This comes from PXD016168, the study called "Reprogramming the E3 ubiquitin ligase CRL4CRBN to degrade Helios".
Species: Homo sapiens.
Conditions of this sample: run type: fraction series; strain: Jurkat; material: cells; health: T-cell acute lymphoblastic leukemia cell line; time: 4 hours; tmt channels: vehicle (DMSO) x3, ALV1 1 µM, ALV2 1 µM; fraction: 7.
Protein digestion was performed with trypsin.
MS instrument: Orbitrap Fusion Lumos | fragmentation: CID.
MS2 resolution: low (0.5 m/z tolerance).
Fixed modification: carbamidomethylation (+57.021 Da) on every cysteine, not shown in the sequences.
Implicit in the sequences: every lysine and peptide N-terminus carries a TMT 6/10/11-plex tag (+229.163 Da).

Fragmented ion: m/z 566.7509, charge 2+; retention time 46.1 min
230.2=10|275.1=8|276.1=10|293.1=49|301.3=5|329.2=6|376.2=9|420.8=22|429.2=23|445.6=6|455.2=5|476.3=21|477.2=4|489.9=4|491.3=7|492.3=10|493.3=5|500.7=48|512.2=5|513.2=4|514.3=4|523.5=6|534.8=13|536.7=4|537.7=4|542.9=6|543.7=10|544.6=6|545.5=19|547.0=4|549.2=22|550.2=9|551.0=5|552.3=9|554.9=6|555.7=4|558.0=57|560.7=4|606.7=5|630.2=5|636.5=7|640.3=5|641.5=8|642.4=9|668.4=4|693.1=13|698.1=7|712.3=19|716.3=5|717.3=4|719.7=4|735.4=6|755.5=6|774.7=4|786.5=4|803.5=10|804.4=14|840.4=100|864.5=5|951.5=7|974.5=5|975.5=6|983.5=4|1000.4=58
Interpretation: FGDYQCN 85%
PTMs: only the fixed ones; Monoisotopic mass: 1131.4858 Da; Precursor error: +1.3 ppm; Explained intensity: 43%; Source protein: Arginine--tRNA ligase, cytoplasmic (RARS1, P54136); Species: Homo sapiens; Precursor neutral mass: 1131.487 Da; Cleavage: one end was not made by the enzyme; Residues the ladder does not order: F1-D3
Identified fragments:
293.1  y2+
549.2  b3+
712.3  b4+
840.4  b5+
1000.4  b6+
275.1  y2-H2O+
276.1  y2-NH3+
983.5  b6-NH3+
558.0  p-H2O++
550.2  b3+ 13C